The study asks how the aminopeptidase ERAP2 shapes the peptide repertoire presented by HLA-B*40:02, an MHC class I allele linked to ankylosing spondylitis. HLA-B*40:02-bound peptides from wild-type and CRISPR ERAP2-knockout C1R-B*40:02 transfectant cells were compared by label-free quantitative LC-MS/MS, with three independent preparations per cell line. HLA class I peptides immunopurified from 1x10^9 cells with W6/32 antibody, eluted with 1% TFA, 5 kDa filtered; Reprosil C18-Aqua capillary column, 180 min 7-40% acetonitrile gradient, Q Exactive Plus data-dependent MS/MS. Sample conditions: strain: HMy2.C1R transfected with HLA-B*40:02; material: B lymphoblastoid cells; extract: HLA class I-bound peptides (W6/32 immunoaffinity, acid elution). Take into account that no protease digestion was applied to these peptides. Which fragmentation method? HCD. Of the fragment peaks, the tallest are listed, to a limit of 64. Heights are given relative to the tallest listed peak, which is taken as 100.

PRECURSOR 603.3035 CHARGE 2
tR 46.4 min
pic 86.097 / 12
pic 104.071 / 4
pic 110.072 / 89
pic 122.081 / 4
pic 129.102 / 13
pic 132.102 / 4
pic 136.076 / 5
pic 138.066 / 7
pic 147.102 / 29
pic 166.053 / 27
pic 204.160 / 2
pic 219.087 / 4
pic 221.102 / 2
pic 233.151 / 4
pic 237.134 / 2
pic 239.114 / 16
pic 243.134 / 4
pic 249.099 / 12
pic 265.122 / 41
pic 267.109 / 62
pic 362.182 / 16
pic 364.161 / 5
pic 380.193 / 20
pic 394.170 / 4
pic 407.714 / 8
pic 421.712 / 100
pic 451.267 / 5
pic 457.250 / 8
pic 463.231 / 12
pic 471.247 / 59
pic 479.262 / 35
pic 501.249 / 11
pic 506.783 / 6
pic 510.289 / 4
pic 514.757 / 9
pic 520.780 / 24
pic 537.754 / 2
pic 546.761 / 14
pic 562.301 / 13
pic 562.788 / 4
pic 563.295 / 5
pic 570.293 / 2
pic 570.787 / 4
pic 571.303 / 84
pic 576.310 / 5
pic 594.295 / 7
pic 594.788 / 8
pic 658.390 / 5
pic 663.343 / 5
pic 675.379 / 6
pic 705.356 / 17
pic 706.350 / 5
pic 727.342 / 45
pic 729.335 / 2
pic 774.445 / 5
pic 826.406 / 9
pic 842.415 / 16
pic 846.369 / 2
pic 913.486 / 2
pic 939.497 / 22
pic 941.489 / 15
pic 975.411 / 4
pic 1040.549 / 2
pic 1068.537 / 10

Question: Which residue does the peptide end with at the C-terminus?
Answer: Methionine, written M.

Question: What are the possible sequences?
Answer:
1) HELVPEHVVM[Oxidation], 99%

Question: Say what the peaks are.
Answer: imm(L/I) (86.097) | imm(H) (110.072) | y1 (166.053) | int(HV) (237.134) | a2 (239.114) | int(EL) (243.134) | b2-H2O (249.099) | y2 (265.122) | b2 (267.109) | b3-H2O (362.182) | int(PEH) (364.161) | b3 (380.193) | b7 2+ (421.712) | a4 (451.267) | int(VPEH) (463.231) | b8 2+ (471.247) | b4 (479.262) | y4 (501.249) | b9 2+ (520.780) | int(PEHVV) (562.301) | prec-CH4SO 2+ (571.303) | b5 (576.310) | prec-H2O 2+ (594.295) | prec-NH3 2+ (594.788) | y6-CH4SO (663.343) | b6 (705.356) | y6 (727.342) | y7 (826.406) | b7 (842.415) | a8 (913.486) | y8 (939.497) | b8 (941.489) | b9 (1040.549) | y9 (1068.537)